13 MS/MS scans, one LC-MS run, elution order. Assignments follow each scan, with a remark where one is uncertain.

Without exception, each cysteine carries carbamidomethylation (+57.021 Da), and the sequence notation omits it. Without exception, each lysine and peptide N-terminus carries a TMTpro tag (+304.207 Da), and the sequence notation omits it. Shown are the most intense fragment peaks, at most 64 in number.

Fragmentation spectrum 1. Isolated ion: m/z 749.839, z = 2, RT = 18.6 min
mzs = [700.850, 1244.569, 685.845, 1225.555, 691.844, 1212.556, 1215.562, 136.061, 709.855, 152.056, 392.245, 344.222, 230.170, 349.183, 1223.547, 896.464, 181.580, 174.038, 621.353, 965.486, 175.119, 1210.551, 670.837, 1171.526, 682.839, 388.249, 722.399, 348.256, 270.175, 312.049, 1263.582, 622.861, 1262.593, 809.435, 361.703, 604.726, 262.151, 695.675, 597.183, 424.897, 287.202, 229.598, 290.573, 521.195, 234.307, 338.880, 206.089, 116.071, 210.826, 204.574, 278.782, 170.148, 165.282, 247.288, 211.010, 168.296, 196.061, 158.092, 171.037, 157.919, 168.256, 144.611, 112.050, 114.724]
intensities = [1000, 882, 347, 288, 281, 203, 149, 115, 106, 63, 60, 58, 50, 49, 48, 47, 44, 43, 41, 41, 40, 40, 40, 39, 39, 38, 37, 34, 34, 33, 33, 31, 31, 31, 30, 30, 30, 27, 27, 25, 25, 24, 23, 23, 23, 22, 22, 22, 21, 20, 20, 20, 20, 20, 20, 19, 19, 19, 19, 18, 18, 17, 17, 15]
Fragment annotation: y1 (175.119), y2 (262.151), y3 (349.183), b1 (392.245), b4 (621.353), b5 (722.399), b6 (809.435), b7 (896.464), y1-NH3 (158.092), b8-H3PO4 (965.486), precursor-H3PO4^2 (700.850)
Proposed peptides:
#1 SASATSSS(ph)SSSR - weak
#2 SASATSSSS(ph)SSR - very weak
#3 SASATSS(ph)SSSSR - very weak
The peaks do not settle the modification site.

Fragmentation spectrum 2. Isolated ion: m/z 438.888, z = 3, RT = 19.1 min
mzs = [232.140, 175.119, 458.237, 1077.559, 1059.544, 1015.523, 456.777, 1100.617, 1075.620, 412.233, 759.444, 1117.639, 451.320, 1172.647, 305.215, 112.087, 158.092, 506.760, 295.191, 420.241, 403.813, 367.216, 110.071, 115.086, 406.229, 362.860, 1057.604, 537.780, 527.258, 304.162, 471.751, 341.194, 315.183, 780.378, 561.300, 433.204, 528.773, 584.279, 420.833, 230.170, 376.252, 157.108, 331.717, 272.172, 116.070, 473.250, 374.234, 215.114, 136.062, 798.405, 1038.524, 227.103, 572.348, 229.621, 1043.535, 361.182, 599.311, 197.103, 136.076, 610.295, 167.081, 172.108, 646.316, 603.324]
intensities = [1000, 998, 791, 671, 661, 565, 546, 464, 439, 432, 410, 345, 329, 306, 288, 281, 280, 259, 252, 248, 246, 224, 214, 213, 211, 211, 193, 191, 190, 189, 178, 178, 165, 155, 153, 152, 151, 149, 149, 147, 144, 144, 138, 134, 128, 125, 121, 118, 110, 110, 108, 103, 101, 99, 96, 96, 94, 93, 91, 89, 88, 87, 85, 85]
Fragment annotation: y1 (175.119), y2 (232.140), y3 (361.182), y4 (458.237), y4^2 (229.621), b1 (376.252), b3^2 (295.191), y1-H2O (157.108), y1-NH3 (158.092), y2-NH3 (215.114), y5-H3PO4 (527.258), b3-NH3 (572.348), b5-H3PO4 (759.444), precursor-H3PO4^3 (406.229), imm R-NH3 (112.087), whole tag (305.215)
Proposed peptides:
#1 AGRTS(ph)PEGR - strong
Cleavages seen: 6 of 8
Residues whose order the peaks leave open: G2-R3, T4-S5

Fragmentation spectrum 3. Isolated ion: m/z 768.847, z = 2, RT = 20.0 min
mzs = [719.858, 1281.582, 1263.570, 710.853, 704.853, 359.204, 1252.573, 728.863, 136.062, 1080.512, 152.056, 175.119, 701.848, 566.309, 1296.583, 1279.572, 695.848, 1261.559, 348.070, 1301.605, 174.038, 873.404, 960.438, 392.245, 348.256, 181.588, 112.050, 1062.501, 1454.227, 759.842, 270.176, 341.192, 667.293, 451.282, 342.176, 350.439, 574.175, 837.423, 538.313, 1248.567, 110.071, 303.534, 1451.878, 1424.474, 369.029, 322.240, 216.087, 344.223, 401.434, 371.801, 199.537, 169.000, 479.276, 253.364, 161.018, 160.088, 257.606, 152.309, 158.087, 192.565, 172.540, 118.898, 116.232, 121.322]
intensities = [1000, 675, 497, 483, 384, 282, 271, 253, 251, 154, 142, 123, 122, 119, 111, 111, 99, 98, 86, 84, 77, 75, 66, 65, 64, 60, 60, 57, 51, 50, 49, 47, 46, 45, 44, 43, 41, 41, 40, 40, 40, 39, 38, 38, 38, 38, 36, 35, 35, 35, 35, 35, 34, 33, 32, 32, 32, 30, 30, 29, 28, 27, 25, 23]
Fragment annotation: y1 (175.119), y3 (359.204), b1 (392.245), b2 (479.276), b3 (566.309), b6 (837.423), y3-H2O (341.192), y3-NH3 (342.176), y9-H3PO4 (873.404), y10-H3PO4 (960.438), b9-H3PO4 (1080.512), a2 (451.282), a3 (538.313), precursor-H3PO4^2 (719.858), precursor-H2O^2 (759.842)
Proposed peptides:
#1 SSSPSSSSS(ph)PSR - moderate
#2 SSSPSSSS(ph)SPSR - very weak
#3 SSSPSSS(ph)SSPSR - very weak
The peaks do not settle the modification site.

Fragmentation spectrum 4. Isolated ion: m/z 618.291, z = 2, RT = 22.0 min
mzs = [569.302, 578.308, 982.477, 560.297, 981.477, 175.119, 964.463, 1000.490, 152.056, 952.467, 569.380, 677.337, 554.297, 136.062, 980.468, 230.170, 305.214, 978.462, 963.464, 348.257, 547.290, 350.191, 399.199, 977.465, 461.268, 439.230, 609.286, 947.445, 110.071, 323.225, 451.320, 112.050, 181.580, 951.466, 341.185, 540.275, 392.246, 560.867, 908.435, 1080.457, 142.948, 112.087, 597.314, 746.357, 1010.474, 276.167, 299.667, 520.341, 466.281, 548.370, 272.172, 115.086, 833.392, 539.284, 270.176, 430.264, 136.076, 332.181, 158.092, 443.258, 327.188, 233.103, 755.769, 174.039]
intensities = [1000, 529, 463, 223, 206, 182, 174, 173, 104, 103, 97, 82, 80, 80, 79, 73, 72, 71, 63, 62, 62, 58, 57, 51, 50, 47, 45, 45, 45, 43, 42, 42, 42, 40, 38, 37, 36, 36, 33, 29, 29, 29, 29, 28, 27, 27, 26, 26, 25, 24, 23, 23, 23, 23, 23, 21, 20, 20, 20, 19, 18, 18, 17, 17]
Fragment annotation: y1 (175.119), y2 (276.167), y3 (439.230), y4 (540.275), y5 (677.337), b1 (392.246), y1-NH3 (158.092), y6-H3PO4 (746.357), b2-H3PO4 (461.268), b4-H3PO4^2 (350.191), precursor-H3PO4^2 (569.302), precursor-H2O^2 (609.286), imm H (110.071), imm R-NH3 (112.087), imm Y (136.076), whole tag (305.214)
Proposed peptides:
#1 SS(ph)HTYTR - strong
Cleavages seen: 6 of 6
Residues whose order the peaks leave open: none

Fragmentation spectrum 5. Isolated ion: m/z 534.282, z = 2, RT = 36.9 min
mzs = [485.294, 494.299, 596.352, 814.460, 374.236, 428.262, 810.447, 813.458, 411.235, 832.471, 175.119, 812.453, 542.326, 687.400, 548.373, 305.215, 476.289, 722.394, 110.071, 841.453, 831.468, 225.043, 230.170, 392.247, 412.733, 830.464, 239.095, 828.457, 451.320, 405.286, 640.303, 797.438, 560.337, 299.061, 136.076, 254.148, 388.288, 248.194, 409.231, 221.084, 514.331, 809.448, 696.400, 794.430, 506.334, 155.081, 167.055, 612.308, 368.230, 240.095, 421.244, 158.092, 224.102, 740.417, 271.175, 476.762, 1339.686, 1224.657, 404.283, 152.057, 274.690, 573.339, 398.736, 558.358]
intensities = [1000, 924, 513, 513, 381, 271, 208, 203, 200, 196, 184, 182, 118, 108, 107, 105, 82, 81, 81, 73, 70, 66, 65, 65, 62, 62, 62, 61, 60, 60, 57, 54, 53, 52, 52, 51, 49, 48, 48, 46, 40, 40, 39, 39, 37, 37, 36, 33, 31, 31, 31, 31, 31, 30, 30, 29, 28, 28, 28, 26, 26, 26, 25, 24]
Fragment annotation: y1 (175.119), y4 (428.262), y6 (596.352), b3 (640.303), y1-NH3 (158.092), y4-NH3 (411.235), b3-H3PO4 (542.326), b5-H3PO4 (696.400), a3 (612.308), precursor-H3PO4^2 (485.294), int. PGV (254.148), whole tag (305.215)
Proposed peptides:
#1 S(ph)PAPGVR - very strong
Cleavages seen: 3 of 6
Residues whose order the peaks leave open: P2-A3, P4-V6

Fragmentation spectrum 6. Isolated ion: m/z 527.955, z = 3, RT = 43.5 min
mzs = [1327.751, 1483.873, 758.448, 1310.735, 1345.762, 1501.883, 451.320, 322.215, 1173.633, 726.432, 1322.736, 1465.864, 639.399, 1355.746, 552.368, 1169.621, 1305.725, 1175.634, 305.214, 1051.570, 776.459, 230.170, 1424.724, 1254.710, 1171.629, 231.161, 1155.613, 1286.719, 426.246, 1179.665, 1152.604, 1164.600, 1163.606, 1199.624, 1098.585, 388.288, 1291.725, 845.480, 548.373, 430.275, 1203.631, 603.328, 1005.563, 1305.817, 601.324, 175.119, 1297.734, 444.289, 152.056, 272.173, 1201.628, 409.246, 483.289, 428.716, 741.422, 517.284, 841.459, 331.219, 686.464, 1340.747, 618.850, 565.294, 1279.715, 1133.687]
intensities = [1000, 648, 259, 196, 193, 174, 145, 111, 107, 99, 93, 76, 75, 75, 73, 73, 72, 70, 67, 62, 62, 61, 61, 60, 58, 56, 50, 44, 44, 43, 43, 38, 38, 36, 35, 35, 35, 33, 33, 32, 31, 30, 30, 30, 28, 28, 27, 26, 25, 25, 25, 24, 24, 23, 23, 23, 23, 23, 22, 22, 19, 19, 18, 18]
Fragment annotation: y1 (451.320), y2 (552.368), y3 (639.399), y4 (726.432), y5 (841.459), b1^2 (231.161), b4^2 (428.716), b3-H3PO4^2 (322.215), b4-H3PO4 (758.448), b5-H3PO4 (845.480), b7-H3PO4^2 (517.284), whole tag (305.214)
Proposed peptides:
#1 RLS(ph)DSSTK - very strong
Cleavages seen: 6 of 7
Residues whose order the peaks leave open: L2-S3

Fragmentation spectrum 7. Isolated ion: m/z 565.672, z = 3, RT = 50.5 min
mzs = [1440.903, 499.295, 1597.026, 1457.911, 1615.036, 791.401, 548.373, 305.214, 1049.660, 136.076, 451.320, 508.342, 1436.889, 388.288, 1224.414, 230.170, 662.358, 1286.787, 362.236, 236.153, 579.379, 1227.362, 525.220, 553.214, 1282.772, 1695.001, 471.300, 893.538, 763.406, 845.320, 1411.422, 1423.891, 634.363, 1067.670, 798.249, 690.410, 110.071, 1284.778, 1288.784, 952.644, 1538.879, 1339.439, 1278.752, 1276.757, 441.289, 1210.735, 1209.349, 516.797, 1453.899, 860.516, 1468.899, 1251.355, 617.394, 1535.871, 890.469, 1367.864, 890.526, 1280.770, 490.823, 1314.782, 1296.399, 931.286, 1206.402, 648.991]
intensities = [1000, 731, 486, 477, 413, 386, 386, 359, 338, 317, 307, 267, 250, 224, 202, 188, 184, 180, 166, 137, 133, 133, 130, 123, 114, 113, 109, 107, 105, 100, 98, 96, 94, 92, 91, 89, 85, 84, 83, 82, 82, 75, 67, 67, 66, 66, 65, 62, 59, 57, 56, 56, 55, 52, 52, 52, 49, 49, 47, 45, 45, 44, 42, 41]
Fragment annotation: y1 (451.320), y2 (548.373), b3^2 (441.289), b4^2 (490.823), y3-H3PO4 (617.394), y6-H3PO4 (860.516), b5-H3PO4 (1049.660), precursor (1695.001), whole tag (305.214)
Proposed peptides:
#1 KSGVS(ph)PK - strong
Cleavages seen: 4 of 6
Residues whose order the peaks leave open: K1-G3

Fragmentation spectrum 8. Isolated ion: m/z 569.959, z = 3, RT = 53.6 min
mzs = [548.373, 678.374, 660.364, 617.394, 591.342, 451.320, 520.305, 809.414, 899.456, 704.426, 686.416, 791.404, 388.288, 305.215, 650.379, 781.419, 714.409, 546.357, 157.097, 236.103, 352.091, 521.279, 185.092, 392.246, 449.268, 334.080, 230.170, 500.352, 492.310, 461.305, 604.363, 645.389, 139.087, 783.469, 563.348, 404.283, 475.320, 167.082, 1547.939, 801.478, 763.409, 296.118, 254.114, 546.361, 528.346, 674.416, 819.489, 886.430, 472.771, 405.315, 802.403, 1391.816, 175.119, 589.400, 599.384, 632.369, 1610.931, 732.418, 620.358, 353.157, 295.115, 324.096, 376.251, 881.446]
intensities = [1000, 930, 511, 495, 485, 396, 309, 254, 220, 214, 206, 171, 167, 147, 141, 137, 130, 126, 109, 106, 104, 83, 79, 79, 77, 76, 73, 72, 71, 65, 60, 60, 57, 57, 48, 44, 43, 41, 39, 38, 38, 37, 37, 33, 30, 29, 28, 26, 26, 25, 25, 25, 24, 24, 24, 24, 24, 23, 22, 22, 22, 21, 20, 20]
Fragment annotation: y1 (451.320), y2 (548.373), y4 (802.403), y5 (899.456), b1 (392.246), b2 (449.268), b3 (520.305), b4 (591.342), b5 (678.374), b6 (809.414), y3-H3PO4 (617.394), y4-H3PO4 (704.426), y5-H3PO4 (801.478), y5-H2O (881.446), b5-H2O (660.364), b6-H2O (791.404), a3 (492.310), a4 (563.348), a5 (650.379), a6 (781.419), int. PS-CO (157.097), int. PS-H2O (167.082), int. PS (185.092), int. PSS(ph)-H2O (334.080), int. PSS(ph) (352.091), whole tag (305.215)
Proposed peptides:
#1 SGAASMPSS(ph)PK - very strong
Cleavages seen: 9 of 10
Residues whose order the peaks leave open: S8-S9

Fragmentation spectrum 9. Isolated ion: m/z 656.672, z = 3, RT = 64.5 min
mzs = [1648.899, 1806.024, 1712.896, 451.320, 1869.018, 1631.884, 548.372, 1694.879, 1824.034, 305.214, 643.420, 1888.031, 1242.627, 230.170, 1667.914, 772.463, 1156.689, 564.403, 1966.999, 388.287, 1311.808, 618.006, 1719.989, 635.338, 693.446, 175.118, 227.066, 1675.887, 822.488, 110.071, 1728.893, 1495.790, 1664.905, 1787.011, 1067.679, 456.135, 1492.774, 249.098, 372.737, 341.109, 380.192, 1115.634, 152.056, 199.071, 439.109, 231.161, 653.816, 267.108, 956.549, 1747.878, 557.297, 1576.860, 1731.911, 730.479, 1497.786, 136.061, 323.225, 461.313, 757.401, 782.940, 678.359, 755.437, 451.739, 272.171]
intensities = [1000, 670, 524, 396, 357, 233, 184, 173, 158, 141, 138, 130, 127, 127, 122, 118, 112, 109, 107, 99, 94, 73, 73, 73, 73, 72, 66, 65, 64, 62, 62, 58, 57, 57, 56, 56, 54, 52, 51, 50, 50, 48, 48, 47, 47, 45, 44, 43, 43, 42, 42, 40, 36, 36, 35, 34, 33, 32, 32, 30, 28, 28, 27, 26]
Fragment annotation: y1 (451.320), y2 (564.403), y3 (693.446), y4 (822.488), b1 (461.313), b1^2 (231.161), b3-H3PO4 (643.420), b4-H3PO4 (772.463), b8-H3PO4^2 (653.816), precursor-CH4SO^3 (635.338), whole tag (305.214)
Proposed peptides:
#1 RIS(ph)EM(ox)EEELK - strong
Cleavages seen: 5 of 9
Residues whose order the peaks leave open: I2-E6

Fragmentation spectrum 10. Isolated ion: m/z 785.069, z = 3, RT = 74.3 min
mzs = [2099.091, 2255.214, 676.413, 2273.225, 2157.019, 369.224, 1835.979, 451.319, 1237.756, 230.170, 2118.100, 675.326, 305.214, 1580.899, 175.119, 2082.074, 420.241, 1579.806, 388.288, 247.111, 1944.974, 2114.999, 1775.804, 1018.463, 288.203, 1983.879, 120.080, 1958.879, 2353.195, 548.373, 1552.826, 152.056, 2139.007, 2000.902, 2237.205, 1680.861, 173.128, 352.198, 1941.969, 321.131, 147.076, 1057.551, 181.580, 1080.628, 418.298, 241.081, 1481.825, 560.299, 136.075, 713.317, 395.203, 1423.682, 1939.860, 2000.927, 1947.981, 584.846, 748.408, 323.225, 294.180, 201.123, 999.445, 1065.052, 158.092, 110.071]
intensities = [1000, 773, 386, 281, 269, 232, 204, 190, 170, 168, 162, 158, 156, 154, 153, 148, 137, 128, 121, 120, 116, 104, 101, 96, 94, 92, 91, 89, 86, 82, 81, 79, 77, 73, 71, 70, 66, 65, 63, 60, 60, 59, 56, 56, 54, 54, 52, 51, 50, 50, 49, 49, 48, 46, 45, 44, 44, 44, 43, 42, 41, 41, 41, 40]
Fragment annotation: y1 (175.119), y3 (369.224), y6 (676.413), y8 (1237.756), y10 (1481.825), y11 (1580.899), b1 (420.241), y1-NH3 (158.092), y3-NH3 (352.198), y14-H3PO4 (1835.979), b3-H3PO4 (560.299), b4-H3PO4 (675.326), b7-H3PO4 (1018.463), b9-H3PO4 (1579.806), precursor (2353.195), whole tag (305.214)
Proposed peptides:
#1 DAS(ph)DVEDEKPPLPPR - very strong
Cleavages seen: 7 of 14
Residues whose order the peaks leave open: A2-D4, E6-D7, E8-K9, P10-L12

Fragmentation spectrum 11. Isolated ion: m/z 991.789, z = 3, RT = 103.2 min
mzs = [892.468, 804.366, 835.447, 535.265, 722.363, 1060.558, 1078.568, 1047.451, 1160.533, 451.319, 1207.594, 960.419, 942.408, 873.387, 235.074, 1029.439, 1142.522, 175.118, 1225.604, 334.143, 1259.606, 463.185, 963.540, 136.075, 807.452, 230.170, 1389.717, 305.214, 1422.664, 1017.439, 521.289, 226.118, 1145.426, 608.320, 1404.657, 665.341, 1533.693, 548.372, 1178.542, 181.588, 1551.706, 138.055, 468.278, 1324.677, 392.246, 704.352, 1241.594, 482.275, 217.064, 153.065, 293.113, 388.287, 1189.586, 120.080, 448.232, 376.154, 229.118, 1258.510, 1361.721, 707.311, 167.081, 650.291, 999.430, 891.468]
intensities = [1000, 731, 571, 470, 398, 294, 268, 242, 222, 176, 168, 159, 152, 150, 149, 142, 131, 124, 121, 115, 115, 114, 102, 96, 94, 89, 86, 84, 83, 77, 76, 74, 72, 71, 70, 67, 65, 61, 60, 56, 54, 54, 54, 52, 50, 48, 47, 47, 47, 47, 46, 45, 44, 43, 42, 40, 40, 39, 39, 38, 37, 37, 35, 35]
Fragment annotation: y1 (175.118), y3 (448.232), y4 (535.265), y5 (650.291), y6 (707.311), y7 (804.366), y10 (1145.426), y11 (1258.510), b1 (392.246), b2 (521.289), b3 (608.320), b4 (665.341), b5 (722.363), b6 (835.447), b7 (892.468), b9 (1078.568), b10 (1225.604), b11 (1324.677), y8-H3PO4 (873.387), y9-H3PO4 (960.419), y10-H3PO4 (1047.451), y11-H3PO4 (1160.533), y12-H3PO4 (1259.606), y13-H3PO4 (1422.664), y14-H3PO4 (1551.706), b5-H2O (704.352), b9-H2O (1060.558), b10-H2O (1207.594), b12-CH4SO (1389.717), a6 (807.452), int. SM(ox)-H2O (217.064), int. VE (229.118), int. SM(ox) (235.074), int. EY (293.113), int. VSM(ox) (334.143), int. M(ox)VE (376.154), int. SM(ox)VE (463.185), imm Y (136.075), whole tag (305.214)
Proposed peptides:
#1 SESGGLGVSM(ox)VEYVLSSS(ph)PGDSCLR - very strong
Cleavages seen: 18 of 24
Residues whose order the peaks leave open: V8-S9, E12-V14, S16-S18, C23-L24

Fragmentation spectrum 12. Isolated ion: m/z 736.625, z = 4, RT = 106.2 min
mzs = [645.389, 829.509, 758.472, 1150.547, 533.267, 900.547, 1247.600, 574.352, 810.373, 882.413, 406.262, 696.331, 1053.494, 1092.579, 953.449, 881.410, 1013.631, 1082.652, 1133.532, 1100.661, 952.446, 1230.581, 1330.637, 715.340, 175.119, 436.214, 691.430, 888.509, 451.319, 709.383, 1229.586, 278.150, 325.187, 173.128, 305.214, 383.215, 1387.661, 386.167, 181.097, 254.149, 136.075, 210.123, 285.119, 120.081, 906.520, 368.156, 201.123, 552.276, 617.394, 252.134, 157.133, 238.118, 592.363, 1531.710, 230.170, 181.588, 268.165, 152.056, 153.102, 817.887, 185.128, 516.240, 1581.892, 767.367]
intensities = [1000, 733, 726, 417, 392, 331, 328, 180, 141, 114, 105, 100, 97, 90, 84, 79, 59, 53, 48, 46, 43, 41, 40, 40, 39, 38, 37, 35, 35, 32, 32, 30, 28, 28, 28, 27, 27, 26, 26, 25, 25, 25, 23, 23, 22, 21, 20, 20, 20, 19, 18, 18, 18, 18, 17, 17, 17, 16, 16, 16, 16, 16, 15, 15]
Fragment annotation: y1 (175.119), y4 (436.214), y5 (533.267), y6 (696.331), y7 (810.373), y8 (881.410), y9 (952.446), y10 (1053.494), y11 (1150.547), y12 (1247.600), b1 (406.262), b3 (574.352), b4 (645.389), b5 (758.472), b6 (829.509), b7 (900.547), b8 (1013.631), b9 (1100.661), y5-NH3 (516.240), y12-H2O (1229.586), y12-NH3 (1230.581), y13-H3PO4 (1330.637), y14-H3PO4 (1387.661), y16-H3PO4 (1531.710), b9-H2O (1082.652), a4 (617.394), int. AL-CO (157.133), int. LS-CO (173.128), int. AL (185.128), int. LS (201.123), int. PPTAAN (552.276), imm Y (136.075), whole tag (305.214)
Proposed peptides:
#1 TPAALAALSLTGSGT(ph)PPTAANYPSSSR - strong
#2 TPAALAALSLTGS(ph)GTPPTAANYPSSSR - very weak
The peaks do not settle the modification site.
Cleavages seen: 18 of 26
Residues whose order the peaks leave open: P2-A3, L10-T15

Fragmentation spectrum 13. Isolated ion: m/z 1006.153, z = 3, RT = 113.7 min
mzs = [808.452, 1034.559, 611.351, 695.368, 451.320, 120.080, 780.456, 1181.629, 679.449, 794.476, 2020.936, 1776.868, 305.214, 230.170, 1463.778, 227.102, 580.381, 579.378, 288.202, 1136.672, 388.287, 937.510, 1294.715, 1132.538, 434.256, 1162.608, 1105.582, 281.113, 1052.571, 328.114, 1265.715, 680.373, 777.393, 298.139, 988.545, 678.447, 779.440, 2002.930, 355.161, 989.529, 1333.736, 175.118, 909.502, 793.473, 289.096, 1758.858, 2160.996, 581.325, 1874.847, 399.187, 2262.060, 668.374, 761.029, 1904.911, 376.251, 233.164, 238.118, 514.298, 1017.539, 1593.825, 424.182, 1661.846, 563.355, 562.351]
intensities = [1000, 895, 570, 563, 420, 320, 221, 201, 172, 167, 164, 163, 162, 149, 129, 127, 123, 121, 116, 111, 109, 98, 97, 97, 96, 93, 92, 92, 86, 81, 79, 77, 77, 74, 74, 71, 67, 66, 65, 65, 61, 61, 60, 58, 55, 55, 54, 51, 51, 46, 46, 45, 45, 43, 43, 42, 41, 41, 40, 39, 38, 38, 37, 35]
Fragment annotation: y1 (175.118), y2 (288.202), y4 (514.298), y5 (611.351), y10 (1132.538), b1 (434.256), b2 (581.325), b3 (695.368), b4 (808.452), b7 (1105.582), b8 (1162.608), y6-H3PO4 (680.373), y7-H3PO4 (779.440), y9-H3PO4 (937.510), y11-H3PO4 (1181.629), y12-H3PO4 (1294.715), a4 (780.456), int. PE (227.102), int. CGA (289.096), int. PEA (298.139), int. PEAG (355.161), imm F (120.080), whole tag (305.214)
Proposed peptides:
#1 EFNIPEAGSSCGALFPSAVS(ph)PPELR - very strong
Cleavages seen: 11 of 24
Residues whose order the peaks leave open: P5-A7, S9-F15, P16-S20, P22-E23

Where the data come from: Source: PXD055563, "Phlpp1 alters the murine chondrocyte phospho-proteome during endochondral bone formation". Species of origin: Mus musculus. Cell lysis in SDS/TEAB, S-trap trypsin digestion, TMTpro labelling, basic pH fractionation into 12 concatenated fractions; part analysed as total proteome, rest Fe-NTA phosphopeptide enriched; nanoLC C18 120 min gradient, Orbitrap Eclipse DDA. Experimental condition: material: chondrocytes; extract: phosphopeptide enriched (Fe-NTA); fraction: 10. Proteins were proteolysed with trypsin.